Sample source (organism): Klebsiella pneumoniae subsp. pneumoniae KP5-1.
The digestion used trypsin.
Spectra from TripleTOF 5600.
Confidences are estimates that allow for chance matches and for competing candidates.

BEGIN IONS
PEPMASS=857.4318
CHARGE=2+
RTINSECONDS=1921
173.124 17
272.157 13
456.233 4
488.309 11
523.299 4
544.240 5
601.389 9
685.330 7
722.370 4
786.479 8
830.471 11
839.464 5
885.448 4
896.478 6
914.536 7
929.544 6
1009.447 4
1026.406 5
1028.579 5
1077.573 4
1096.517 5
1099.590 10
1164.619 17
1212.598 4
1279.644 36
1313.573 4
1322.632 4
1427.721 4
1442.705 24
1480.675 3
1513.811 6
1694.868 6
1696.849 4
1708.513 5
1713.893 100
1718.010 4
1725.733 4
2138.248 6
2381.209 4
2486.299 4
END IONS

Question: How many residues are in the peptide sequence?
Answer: 15 amino acid residues.

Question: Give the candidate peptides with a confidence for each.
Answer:
1) TVAYDSYQNAIIDLK (near certain)

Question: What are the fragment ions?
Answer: a2 173.124, b3 272.157, y4 488.309, y5 601.389, y7 786.479, y8 914.536, y9 1077.573, y10 1164.619, y11 1279.644, b12-NH3 1322.632, y12 1442.705, y13 1513.811

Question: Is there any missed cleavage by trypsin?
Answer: No site was missed.

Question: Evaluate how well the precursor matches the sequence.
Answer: Calculated m/z: 857.4383; error: -7.6 ppm.

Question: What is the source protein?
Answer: Arginine ABC transporter (artJ_4, A0A377XTT9), residues 150 to 164 (other genes whose proteins hold it: 4).

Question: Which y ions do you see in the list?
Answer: y4, y5, y7, y8, y9, y10, y11, y12 and y13.